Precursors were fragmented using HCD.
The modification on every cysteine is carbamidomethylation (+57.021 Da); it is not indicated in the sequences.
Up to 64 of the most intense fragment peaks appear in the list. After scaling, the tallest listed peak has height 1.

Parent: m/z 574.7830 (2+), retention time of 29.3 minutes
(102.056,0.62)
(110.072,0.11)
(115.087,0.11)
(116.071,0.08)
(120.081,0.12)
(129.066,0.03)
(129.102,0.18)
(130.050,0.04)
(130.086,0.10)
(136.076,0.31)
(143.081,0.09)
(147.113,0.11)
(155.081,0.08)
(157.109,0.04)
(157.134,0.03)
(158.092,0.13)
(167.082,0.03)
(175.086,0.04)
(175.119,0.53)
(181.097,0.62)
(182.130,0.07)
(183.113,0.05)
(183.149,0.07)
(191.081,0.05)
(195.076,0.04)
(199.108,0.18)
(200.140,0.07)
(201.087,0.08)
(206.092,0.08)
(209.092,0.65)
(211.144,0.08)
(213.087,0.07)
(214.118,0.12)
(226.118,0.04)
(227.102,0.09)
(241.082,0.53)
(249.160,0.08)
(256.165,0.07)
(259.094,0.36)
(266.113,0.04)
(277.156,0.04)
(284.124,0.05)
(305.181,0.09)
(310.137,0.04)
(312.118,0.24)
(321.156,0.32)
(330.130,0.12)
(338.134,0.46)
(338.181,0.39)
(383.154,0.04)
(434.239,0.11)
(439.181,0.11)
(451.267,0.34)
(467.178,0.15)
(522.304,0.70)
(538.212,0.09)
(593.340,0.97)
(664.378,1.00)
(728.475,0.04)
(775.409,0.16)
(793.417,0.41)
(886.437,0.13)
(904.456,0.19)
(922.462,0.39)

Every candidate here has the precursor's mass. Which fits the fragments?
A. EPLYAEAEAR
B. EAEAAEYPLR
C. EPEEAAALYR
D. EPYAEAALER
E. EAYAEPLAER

Answer C: EPEEAAALYR. How many b and y ions match? 3 for A, 3 for B, 9 for C, 3 for D and 2 for E.

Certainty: near certain, 99%
Annotated peaks:
102.06,a1
115.09,internal AA-CO
136.08,imm Y
143.08,internal AA
157.11,y1-H2O
158.09,y1-NH3
175.12,y1
199.11,a2
201.09,internal EA
209.09,b2-H2O
214.12,internal AAA
227.10,b2
241.08,internal EE-H2O
249.16,internal LY-CO
256.17,internal AAL
259.09,internal EE
277.16,internal LY
312.12,internal EEA-H2O
321.16,y2-NH3
330.13,internal EEA
338.13,b3-H2O
338.18,y2
434.24,y3-NH3
451.27,y3
467.18,b4-H2O
522.30,y4
538.21,b5-H2O
593.34,y5
664.38,y6
775.41,y7-H2O
793.42,y7
904.46,y8-H2O
922.46,y8